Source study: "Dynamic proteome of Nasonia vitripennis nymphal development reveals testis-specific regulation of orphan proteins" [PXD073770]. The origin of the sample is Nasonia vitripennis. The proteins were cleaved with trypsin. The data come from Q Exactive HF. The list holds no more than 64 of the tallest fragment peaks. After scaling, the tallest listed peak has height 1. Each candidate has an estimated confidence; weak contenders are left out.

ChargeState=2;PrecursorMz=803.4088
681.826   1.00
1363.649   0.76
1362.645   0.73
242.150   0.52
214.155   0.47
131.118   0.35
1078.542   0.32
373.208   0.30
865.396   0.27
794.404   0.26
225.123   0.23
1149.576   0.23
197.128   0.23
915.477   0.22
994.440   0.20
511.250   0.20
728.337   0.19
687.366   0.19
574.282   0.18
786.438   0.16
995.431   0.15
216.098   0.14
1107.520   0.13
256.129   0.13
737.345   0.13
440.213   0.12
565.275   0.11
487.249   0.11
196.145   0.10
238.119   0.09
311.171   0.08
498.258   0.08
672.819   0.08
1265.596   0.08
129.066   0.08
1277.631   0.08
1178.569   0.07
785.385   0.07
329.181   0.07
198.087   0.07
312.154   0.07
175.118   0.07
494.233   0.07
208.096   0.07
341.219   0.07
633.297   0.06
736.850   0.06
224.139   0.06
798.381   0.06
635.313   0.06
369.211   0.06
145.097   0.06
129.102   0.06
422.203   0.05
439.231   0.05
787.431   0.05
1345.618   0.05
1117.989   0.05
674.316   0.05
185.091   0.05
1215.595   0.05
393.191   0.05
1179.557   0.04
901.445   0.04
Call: QISQAYEVLSNPEK
Reliability: near certain, 99%
Other candidates: none
Chemical formula: C70H112N18O25
Mass error: -1.0 ppm
Explained intensity: 40%
Cleavages seen: 10 of 13
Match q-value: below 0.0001
Protein: Uncharacterized protein (A0A7M7T8T3)
Position in protein: 47-60
Species: Nasonia vitripennis
Residues the ladder does not order: Q1-I2, P12-K14
Fragment assignments: 242.15 b2, 214.16 a2, 1078.54 y9, 373.21 y3, 794.40 precursor-H2O^2, 225.12 b2-NH3, 1149.58 y10, 915.48 y8, 511.25 b5-NH3, 687.37 y6, 574.28 y5, 786.44 y7, 440.21 b4-NH3, 487.25 y4, 311.17 b3-H2O, 1277.63 y11, 329.18 b3, 312.15 b3-NH3, 224.14 b2-H2O, 129.10 y1-H2O, 439.23 b4-H2O, 674.32 b6-NH3, 1215.60 b11-H2O, 901.45 b8-H2O